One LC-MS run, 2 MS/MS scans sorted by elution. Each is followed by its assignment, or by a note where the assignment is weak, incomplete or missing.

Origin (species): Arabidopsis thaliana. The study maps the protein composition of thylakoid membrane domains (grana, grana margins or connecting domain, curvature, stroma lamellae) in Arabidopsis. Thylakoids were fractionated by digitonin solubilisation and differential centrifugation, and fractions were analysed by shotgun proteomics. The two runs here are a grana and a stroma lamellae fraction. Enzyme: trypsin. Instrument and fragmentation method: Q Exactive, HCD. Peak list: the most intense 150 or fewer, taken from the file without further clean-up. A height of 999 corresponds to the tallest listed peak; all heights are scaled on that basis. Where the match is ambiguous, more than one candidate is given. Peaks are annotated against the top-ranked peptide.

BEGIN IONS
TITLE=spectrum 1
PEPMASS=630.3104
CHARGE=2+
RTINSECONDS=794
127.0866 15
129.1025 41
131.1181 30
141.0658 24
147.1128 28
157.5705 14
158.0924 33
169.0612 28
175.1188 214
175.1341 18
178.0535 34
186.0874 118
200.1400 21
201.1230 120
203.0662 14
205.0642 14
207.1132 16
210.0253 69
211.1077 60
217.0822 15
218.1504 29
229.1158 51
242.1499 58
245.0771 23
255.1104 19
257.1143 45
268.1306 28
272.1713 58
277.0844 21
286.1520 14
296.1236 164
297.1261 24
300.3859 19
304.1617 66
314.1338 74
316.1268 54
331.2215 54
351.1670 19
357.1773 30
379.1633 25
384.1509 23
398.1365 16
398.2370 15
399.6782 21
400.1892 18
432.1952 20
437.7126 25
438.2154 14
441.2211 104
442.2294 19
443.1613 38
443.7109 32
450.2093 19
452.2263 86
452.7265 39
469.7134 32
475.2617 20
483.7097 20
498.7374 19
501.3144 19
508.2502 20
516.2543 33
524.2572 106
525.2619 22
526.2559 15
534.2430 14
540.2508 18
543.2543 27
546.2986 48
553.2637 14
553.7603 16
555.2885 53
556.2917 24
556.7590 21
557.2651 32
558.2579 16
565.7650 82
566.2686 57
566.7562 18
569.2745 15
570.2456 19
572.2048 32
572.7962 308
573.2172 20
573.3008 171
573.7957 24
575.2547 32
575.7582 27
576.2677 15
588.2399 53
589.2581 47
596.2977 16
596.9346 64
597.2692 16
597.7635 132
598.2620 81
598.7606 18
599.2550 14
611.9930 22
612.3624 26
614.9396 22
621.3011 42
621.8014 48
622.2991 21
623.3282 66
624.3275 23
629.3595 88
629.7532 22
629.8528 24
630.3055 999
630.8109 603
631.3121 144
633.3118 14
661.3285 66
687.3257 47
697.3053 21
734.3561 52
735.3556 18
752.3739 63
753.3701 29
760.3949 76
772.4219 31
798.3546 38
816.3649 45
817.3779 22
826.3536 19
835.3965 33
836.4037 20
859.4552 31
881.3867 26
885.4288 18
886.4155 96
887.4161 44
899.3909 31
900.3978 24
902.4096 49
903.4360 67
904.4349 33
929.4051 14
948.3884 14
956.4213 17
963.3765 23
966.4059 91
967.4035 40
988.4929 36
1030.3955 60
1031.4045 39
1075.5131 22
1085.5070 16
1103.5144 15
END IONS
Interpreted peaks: y1 +R 175.1188, y2 +R 331.2215, y6 903.4360, y6²⁺ 452.2263, y7²⁺ +Q 516.2543, y8²⁺ +I 572.7962, b2 +DI 229.1158, b3 +Q 357.1773, b7 929.4051, b8 +R 1085.5070, b8²⁺ 543.2543, y1-NH3 158.0924, y4-NH3²⁺ 286.1520, y6-H2O 885.4288, y6-NH3 886.4155, y6-NH3²⁺ 443.7109, b2-H2O 211.1077, b8-H2O²⁺ 534.2430, a2 201.1230, prec-H2O²⁺ 621.3011, prec-NH3²⁺ 621.8014, prec²⁺ 630.3055, y6²⁺ isotope 452.7265, y8²⁺ isotope 573.3008, prec-NH3²⁺ isotope 622.2991, prec²⁺ isotope 630.8109, prec²⁺ 2nd isotope 631.3121, y6-NH3 isotope 887.4161, y6 isotope 904.4349
Best hit: DIQPW(diox)QERR (prob. 85%)
PTMs: dioxidation on W5
Monoisotopic mass: 1258.6054 Da
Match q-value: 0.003
Species: Arabidopsis thaliana

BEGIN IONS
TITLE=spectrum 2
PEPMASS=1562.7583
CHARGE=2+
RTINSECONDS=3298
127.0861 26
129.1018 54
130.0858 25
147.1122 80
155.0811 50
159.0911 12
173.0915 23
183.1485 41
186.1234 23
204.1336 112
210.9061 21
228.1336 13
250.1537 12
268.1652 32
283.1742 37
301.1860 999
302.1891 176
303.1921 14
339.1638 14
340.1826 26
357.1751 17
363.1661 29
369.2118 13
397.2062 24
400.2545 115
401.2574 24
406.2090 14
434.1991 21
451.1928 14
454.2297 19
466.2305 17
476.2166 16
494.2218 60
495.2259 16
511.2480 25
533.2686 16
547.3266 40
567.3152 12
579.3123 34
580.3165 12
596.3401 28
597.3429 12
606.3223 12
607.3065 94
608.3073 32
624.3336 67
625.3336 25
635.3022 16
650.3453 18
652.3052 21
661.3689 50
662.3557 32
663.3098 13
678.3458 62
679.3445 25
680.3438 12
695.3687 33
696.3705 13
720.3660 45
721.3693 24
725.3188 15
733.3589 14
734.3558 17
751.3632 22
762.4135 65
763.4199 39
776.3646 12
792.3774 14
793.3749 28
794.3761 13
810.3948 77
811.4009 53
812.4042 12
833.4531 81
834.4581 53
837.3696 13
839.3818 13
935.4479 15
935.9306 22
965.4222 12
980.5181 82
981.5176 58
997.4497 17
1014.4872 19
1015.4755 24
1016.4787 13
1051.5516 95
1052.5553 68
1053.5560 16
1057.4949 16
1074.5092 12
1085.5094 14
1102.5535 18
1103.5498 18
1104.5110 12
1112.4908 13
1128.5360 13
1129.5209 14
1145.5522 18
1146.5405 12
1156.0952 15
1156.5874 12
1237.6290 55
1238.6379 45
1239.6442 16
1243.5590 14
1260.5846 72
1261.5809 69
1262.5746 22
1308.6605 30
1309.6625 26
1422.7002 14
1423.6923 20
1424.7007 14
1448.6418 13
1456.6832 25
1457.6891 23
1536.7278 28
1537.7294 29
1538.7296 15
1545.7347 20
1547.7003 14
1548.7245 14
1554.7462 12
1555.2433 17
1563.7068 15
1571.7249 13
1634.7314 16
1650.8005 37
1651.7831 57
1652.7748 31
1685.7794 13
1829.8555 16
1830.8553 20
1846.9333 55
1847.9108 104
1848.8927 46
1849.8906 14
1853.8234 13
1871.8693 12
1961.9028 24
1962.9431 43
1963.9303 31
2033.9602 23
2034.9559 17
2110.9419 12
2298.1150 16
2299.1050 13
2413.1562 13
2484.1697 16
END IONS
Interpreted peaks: -
Best hit: unassigned